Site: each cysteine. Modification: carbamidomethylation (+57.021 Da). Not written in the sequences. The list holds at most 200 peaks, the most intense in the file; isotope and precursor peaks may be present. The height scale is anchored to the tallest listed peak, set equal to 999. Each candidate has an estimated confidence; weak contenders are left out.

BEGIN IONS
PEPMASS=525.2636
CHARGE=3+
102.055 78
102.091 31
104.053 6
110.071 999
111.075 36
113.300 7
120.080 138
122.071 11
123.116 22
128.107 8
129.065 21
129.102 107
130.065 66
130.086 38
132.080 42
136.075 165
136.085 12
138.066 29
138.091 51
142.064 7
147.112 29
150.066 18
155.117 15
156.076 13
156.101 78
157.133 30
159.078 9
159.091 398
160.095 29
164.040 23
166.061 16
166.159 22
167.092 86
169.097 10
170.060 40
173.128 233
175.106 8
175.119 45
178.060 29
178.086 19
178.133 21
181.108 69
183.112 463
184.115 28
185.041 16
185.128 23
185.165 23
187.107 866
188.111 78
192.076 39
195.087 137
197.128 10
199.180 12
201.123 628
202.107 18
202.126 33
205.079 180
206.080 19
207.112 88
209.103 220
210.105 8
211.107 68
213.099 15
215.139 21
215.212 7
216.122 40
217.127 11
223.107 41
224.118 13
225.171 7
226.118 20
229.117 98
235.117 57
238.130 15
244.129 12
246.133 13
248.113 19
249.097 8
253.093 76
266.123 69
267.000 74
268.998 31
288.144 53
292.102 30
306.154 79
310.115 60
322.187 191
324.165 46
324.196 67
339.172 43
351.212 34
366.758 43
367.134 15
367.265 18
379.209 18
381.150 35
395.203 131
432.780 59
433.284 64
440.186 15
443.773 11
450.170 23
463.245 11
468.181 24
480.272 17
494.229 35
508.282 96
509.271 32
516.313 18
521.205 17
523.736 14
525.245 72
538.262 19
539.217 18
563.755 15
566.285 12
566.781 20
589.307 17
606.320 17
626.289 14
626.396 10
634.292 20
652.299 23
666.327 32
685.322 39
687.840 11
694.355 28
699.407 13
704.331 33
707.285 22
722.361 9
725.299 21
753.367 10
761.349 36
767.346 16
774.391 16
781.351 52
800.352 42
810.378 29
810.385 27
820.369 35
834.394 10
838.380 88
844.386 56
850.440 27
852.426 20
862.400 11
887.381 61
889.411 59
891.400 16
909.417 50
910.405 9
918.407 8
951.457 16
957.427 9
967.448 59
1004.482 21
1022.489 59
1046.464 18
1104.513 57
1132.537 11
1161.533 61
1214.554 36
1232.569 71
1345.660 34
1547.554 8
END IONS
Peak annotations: y2 (187.107), y3 (324.165), y4 (395.203), y5 (508.282), y6 (694.355), y8 (852.426), y9 (967.448), y10 (1104.513), y11 (1161.533), y12 (1232.569), y13 (1345.660), b2 (229.117), y2-H2O (169.097), y3-H2O (306.154), y12-H2O (1214.554), b2-H2O (211.107), b3-H2O (324.196), b6-H2O (589.307), b7-H2O (704.331), b8-H2O (761.349), b9-H2O (862.400), b13-H2O²⁺ (685.322), a1 (102.055), a2 (201.123), int. AG (129.065), int. LA-CO (157.133), int. GH-CO (167.092), int. AH-CO (181.108), int. LA (185.128), int. GH (195.087), int. AH (209.103), int. HP (235.117), int. HD (253.093), int. AGH (266.123), int. IAH (322.187), int. GHDG (367.134), int. AGHD (381.150), H immonium (110.071), W immonium (159.091), H immonium 13C (111.075), W immonium 13C (160.095), y2 13C (188.111), a2 13C (202.126), int. AH 13C (210.105)
Leading candidate: EVLAGHDGTWIAHPA
Confidence: high
Calculated mass: 1572.7685 Da
Precursor mass error: +0.3 ppm
Bonds covered: 11 of 14
Protein: Malate synthase (DASC09_033180, A0AAV5QMI8)
Position in protein: 365-379
Neutral mass: 1572.769 Da
Peptide ends: one end was not made by the enzyme
Stretches of unproven order: E1-V2, G8-T9, P14-A15

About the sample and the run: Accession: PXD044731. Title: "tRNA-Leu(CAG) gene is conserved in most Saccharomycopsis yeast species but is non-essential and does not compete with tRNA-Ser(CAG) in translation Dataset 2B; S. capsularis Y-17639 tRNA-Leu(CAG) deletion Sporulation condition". Sample organism: Saccharomycopsis capsularis. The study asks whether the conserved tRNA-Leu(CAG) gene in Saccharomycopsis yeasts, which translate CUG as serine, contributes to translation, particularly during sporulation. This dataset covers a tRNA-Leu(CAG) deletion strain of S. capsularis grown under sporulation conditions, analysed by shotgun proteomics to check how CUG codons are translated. Sample conditions: strain: NRRL Y-17639; genotype: tRNA-Leu(CAG) deletion; material: cells; treatment: sporulation condition; medium: YM agar; time: 24 days at 25 °C. Digested with trypsin. Spectra from Q Exactive. Fragment peaks have been charge-reduced to 1+ wherever their charge could be determined.